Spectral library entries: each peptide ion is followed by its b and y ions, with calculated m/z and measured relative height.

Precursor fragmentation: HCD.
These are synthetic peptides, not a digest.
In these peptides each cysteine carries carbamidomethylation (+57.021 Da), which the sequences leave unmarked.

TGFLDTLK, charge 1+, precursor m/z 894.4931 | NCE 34
147.113 32 y1
159.076 8 b2
260.197 19 y2
306.145 100 b3
361.245 71 y3
419.229 22 b4
476.271 62 y4
534.256 36 b5
589.356 28 y5
635.304 38 b6
736.424 15 y6
748.388 13 b7
793.445 8 y7

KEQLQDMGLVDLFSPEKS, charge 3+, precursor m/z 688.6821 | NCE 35
106.050 14 y1
234.145 42 y2
258.145 9 b2
274.140 24 y5(2+)
314.177 4 b5(2+)
363.187 10 y3
371.690 7 b6(2+)
386.203 10 b3
460.240 100 y4
465.721 9 b8(2+)
499.287 15 b4
522.263 8 b9(2+)
547.272 67 y5
627.346 12 b5
629.311 7 b11(2+)
694.341 48 y6
742.373 43 b6
807.425 23 y7
873.413 13 b7
922.452 71 y8
930.435 75 b8
1021.520 26 y9
1043.519 55 b9
1134.604 4 y10
1142.587 6 b10
1191.626 5 y11
1257.614 21 b11

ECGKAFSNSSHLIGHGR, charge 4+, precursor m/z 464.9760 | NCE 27
175.119 7 y1
185.103 7 y3(2+)
213.614 5 y4(2+)
232.140 15 y2
263.821 5 y7(3+)
270.156 5 y5(2+)
290.081 7 b2
321.842 7 y9(3+)
326.698 10 y6(2+)
359.856 5 y10(3+)
369.199 10 y3
388.867 15 y11(3+)
395.228 24 y7(2+)
426.221 56 y4
437.890 7 y12(3+)
438.744 29 y8(2+)
461.569 2 y13(3+)
482.260 59 y9(2+)
504.267 12 y14(3+)
523.274 78 y15(3+)
534.724 5 b10(2+)
539.281 37 y10(2+)
539.305 27 y5
576.618 51 y16(3+)
582.797 100 y11(2+)
603.254 7 b11(2+)
652.389 24 y6
656.331 20 y12(2+)
691.850 32 y13(2+)
789.448 5 y7

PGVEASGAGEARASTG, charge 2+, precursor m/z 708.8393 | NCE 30
155.081 35 b2
254.150 42 b3
383.193 41 b4
454.230 27 b5
541.262 14 b6
562.294 26 y6
598.283 9 b7
620.799 13 b14(2+)
669.320 9 b8
691.337 13 y7
748.358 44 y8
819.396 24 y9
855.384 6 b10
876.417 78 y10
963.449 100 y11
1034.486 44 y12
1163.529 30 y13
1262.597 8 y14
1319.619 17 y15

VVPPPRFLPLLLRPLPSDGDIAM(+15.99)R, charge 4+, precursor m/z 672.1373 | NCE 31
175.119 3 y1
199.144 18 b2
253.641 1 y4(2+)
393.191 11 y3
489.221 3 y9(2+)
506.276 10 y4
593.998 3 y16(3+)
621.302 1 y5
672.340 13 y12(2+)
678.324 7 y6
728.882 4 y13(2+)
765.100 18 y20(3+)
785.424 7 y14(2+)
793.351 3 y7
797.451 46 y21(3+)
829.802 100 y22(3+)
841.967 3 y15(2+)
890.493 7 y16(2+)
906.556 4 b8
977.436 1 y9

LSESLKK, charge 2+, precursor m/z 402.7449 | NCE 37
147.113 40 y1
201.123 31 b2
275.208 100 y2
388.292 16 y3
417.198 8 b4
475.324 38 y4
604.366 28 y5
691.398 98 y6

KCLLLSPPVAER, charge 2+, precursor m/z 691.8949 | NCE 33
175.119 14 y1
289.133 19 b2
304.162 1 y2
334.690 1 y6(2+)
375.199 3 y3
402.217 16 b3
515.301 18 b4
571.320 8 y5
628.385 15 b5
668.373 90 y6
715.417 11 b6
755.405 100 y7
868.489 80 y8
981.573 50 y9
1094.657 44 y10
1254.688 29 y11